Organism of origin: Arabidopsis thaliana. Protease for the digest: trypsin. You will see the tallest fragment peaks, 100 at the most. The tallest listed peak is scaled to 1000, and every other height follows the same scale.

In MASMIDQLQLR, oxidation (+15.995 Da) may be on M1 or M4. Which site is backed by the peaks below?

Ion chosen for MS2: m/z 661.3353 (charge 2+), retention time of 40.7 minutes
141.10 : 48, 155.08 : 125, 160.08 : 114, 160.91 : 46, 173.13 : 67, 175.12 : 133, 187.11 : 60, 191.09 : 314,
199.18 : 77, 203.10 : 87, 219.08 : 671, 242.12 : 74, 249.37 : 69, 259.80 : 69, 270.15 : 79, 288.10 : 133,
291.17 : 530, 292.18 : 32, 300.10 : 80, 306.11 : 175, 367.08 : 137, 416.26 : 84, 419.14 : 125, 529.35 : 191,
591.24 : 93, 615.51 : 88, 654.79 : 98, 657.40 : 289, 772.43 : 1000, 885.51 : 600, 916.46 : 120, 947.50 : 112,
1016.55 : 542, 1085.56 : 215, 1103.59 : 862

Localized to M1: M(+15.99)ASMIDQLQLR. When tested against b2 at 219.08, y8 at 1016.55 and y9 at 1103.59, the placement at M1 holds and the placement at M4 does not.

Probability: 99%
Ion assignments: 772.43 is y6, 1103.59 is y9, 219.08 is b2, 885.51 is y7, 1016.55 is y8, 191.09 is a2, 657.40 is y5, 529.35 is y4, 306.11 is b3, 175.12 is y1, 288.10 is b3-18, 419.14 is b4-18, 155.08 is b2-64, 416.26 is y3, 242.12 is b3-64